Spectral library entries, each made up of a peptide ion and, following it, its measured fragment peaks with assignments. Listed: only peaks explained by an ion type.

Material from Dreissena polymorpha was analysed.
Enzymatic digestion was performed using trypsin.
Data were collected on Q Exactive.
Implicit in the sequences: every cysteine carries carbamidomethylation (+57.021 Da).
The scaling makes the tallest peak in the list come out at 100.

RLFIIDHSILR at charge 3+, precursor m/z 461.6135
110.071 | 100 = immonium H
112.087 | 4 = immonium R-NH3
120.081 | 10 = immonium F
157.109 | 3 = y1-H2O
158.092 | 8 = y1-NH3
173.128 | 4 = int(SI-CO)
175.119 | 28 = y1
201.123 | 4 = int(SI)
207.088 | 3 = int(HS-H2O)
225.098 | 10 = int(HS)
229.119 | 3 = int(ID)
253.092 | 4 = int(DH)
253.165 | 4 = b2-NH3
270.192 | 4 = b2
271.175 | 14 = y2-NH3
288.202 | 9 = y2
304.186 | 14 = y5-H2O^2
313.192 | 21 = y5^2
361.702 | 3 = y6-H2O^2
370.706 | 2 = y6^2
389.267 | 4 = a3
401.286 | 25 = y3
417.260 | 39 = b3
439.254 | 3 = b7-H2O^2
439.757 | 3 = b7-H2O^2 iso1
448.261 | 12 = b7^2
455.607 | 20 = p-H2O^3
470.309 | 3 = y4-H2O
471.292 | 3 = y4-NH3
482.773 | 7 = b8-H2O^2
483.268 | 3 = b8-NH3^2
488.318 | 81 = y4
491.775 | 4 = b8^2
502.349 | 29 = a4
513.313 | 3 = b4-NH3
530.345 | 57 = b4
607.367 | 8 = y5-H2O
615.434 | 13 = a5
625.378 | 33 = y5
643.429 | 11 = b5
722.397 | 3 = y6-H2O
740.406 | 23 = y6
758.454 | 68 = b6
835.472 | 3 = y7-H2O
853.486 | 7 = y7
Assignment confidence: 99%

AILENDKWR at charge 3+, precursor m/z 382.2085
84.045 | 6 = immonium E-H2O
84.081 | 8 = immonium K-NH3
86.097 | 100 = immonium L/I
88.040 | 2 = immonium D
102.055 | 6 = immonium E
112.087 | 3 = immonium R-NH3
129.113 | 1 = immonium R
157.133 | 47 = a2
158.092 | 4 = y1-NH3
159.091 | 7 = immonium W
175.119 | 25 = y1
185.128 | 5 = b2
215.139 | 17 = int(LE-CO)
243.134 | 7 = int(LE)
351.171 | 1 = y5-NH3^2
359.684 | 6 = y5^2
361.199 | 9 = y2
415.201 | 11 = y6-H2O^2
424.208 | 5 = y6^2
480.748 | 9 = y7^2
489.293 | 13 = y3
604.319 | 8 = y4
718.360 | 19 = y5
830.377 | 4 = y6-NH3
847.405 | 13 = y6
960.495 | 1 = y7
Assignment confidence: 99%

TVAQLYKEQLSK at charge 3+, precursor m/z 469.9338
101.071 | 16 = immonium Q
129.102 | 29 = y1-H2O
130.086 | 7 = y1-NH3
136.076 | 13 = immonium Y
143.118 | 3 = int(VA-CO)
147.113 | 11 = y1
171.113 | 3 = int(VA)
172.108 | 2 = int(AQ-CO)
173.128 | 100 = a2
183.113 | 2 = b2-H2O
200.103 | 35 = int(AQ)
201.124 | 15 = b2
214.155 | 4 = int(QL-CO)
216.134 | 3 = y2-H2O
234.145 | 12 = y2
242.150 | 2 = int(QL)
258.108 | 3 = int(EQ)
292.165 | 3 = int(YK)
299.172 | 2 = int(VAQ)
313.187 | 9 = int(AQL)
347.228 | 4 = y3
366.715 | 1 = y6^2
371.190 | 2 = int(EQL)
457.277 | 2 = y4-H2O
458.259 | 2 = y4-NH3
475.289 | 5 = y4
499.290 | 1 = int(KEQL)
504.789 | 4 = y8^2
559.812 | 4 = y9-H2O^2
560.309 | 8 = y9-NH3^2
568.819 | 2 = y9^2
586.317 | 4 = y5-H2O
604.333 | 16 = y5
732.428 | 12 = y6
877.477 | 2 = y7-H2O
895.488 | 16 = y7
1008.573 | 14 = y8
Assignment confidence: 99%